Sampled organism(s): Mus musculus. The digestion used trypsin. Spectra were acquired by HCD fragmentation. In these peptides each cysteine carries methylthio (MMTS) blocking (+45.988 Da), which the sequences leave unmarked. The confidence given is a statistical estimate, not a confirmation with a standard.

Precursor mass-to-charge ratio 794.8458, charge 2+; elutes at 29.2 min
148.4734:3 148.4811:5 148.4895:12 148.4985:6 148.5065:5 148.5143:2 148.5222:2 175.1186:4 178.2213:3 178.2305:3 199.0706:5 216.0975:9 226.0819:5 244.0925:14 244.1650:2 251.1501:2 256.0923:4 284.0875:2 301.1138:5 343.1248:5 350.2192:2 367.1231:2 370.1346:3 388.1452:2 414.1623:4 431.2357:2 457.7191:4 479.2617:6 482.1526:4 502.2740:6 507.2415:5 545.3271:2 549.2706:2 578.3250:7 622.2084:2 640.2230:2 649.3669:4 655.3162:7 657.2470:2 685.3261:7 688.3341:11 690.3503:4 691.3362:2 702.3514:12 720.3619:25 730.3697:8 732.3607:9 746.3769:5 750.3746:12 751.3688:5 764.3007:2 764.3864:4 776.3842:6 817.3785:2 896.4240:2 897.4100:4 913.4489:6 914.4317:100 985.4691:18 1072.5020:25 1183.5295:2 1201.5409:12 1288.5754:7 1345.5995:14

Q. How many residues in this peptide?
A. 15 residues.

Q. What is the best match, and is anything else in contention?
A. NEGSESAPEGQ[Deamidated]AQQR, probability 0.95

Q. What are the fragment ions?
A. y1 175.1186; a2 216.0975; b2-H2O 226.0819; b2 244.0925; b3-NH3 284.0875; b3 301.1138; b4-H2O 370.1346; b4 388.1452; y3 431.2357; y8^2+ 457.7191; y4 502.2740; b7-H2O 657.2470; y6 688.3341; y7 817.3785; y8-H2O 896.4240; y8-NH3 897.4100; y8 914.4317; y9 985.4691; y10 1072.5020; y11-H2O 1183.5295; y11 1201.5409; y12 1288.5754; y13 1345.5995

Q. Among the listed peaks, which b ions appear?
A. b2, b3 and b4.